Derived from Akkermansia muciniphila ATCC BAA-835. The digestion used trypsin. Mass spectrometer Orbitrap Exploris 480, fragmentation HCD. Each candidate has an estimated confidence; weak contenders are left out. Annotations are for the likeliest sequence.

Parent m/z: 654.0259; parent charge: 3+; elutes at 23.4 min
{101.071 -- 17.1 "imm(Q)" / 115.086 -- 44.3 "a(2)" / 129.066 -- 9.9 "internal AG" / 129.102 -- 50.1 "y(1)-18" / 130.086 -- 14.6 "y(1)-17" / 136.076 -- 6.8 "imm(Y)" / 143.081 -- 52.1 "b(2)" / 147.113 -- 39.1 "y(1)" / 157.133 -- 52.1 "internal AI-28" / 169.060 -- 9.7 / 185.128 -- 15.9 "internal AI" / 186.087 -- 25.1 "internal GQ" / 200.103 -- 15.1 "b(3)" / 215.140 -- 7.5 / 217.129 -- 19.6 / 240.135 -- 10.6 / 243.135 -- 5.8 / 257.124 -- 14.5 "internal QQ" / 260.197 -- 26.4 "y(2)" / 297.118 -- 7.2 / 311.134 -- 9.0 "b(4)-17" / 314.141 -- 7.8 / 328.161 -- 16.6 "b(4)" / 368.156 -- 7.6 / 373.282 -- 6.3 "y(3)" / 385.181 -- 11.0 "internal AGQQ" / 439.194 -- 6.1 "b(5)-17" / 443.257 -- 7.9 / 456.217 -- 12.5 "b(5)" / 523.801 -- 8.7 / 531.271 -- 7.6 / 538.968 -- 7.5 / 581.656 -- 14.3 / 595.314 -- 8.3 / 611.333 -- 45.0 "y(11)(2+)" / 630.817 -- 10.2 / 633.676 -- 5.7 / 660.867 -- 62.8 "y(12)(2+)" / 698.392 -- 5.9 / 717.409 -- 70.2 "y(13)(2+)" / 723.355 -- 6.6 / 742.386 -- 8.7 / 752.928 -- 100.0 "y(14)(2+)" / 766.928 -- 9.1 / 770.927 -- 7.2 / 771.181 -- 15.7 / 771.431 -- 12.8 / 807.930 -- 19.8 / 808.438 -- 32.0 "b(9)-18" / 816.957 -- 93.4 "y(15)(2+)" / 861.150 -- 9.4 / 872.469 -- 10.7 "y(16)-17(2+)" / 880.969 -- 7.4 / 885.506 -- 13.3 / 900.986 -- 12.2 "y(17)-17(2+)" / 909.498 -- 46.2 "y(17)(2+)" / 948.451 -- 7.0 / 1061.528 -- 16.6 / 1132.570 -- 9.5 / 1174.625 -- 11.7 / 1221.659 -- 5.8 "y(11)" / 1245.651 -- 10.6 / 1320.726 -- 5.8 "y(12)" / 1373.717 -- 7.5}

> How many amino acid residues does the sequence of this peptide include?
Number of residues: 19.

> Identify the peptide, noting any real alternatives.
AAGQQAIVSNREAGYALIK
How sure: 99%

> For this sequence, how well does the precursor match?
The calculated m/z comes out at 654.0252, for an error of +1.1 ppm.

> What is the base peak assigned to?
The signal at m/z 752.928 is annotated y(14)(2+): the last 14 residues (AIVSNREAGYALIK), charge 2+.

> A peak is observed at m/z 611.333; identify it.
The signal at m/z 611.333 is annotated y(11)(2+): the last 11 residues (SNREAGYALIK), charge 2+.